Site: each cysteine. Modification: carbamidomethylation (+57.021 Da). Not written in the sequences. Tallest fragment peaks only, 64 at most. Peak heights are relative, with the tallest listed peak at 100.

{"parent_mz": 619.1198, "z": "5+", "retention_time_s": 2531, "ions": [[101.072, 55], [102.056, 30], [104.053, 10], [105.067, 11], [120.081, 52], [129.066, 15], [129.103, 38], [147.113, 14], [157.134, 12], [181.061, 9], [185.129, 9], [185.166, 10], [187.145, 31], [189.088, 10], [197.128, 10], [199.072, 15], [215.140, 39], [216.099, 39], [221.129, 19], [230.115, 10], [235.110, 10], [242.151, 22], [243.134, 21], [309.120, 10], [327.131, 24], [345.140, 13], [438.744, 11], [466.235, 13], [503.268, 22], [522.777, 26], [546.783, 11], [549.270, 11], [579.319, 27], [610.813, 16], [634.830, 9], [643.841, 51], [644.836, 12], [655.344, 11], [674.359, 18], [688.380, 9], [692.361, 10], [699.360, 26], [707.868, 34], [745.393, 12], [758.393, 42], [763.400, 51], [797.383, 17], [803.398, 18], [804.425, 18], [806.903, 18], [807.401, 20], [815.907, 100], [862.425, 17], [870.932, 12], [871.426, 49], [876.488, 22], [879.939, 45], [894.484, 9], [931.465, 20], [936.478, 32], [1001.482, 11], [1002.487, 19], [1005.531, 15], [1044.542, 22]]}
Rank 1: LTKDFSALESQLQDTQELLQEENRQK
Posterior probability: 0.99
PTMs: none
Elemental formula: C131H215N37O49
Precursor mass error: +5.1 ppm
Organism: Homo sapiens
Measured neutral mass: 3090.563 Da
Order not fixed by the main ion series: L1-T2, K3-S6, E22-Q25
Fragment annotation: y1 at 147.11; y5 at 674.36; y6 at 803.40; y7 at 931.47; y7²⁺ at 466.24; y8 at 1044.54; y8²⁺ at 522.78; y9²⁺ at 579.32; y10²⁺ at 643.84; y11²⁺ at 707.87; y12²⁺ at 758.39; y13²⁺ at 815.91; y14²⁺ at 879.94; y15²⁺ at 936.48; b2 at 215.14; b6 at 692.36; b7 at 763.40; b8 at 876.49; b8²⁺ at 438.74; b9 at 1005.53; b9²⁺ at 503.27; b10²⁺ at 546.78; b11²⁺ at 610.81; y1-H2O at 129.10; y10-H2O²⁺ at 634.83; y11-NH3²⁺ at 699.36; y13-H2O²⁺ at 806.90; y13-NH3²⁺ at 807.40; y14-H2O²⁺ at 870.93; y14-NH3²⁺ at 871.43; b2-H2O at 197.13; b7-H2O at 745.39; a2 at 187.15; internal-AL-CO at 157.13; internal-AL at 185.13; internal-SQ at 216.10; internal-TQ at 230.12; internal-FS at 235.11; internal-QL at 242.15; internal-LE at 243.13; internal-ESQ-H2O at 327.13; internal-ESQ at 345.14; imm(Q) at 101.07; imm(E) at 102.06; imm(F) at 120.08

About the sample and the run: This sample is of Homo sapiens origin. The sample was digested using trypsin. The spectra were recorded with HCD fragmentation.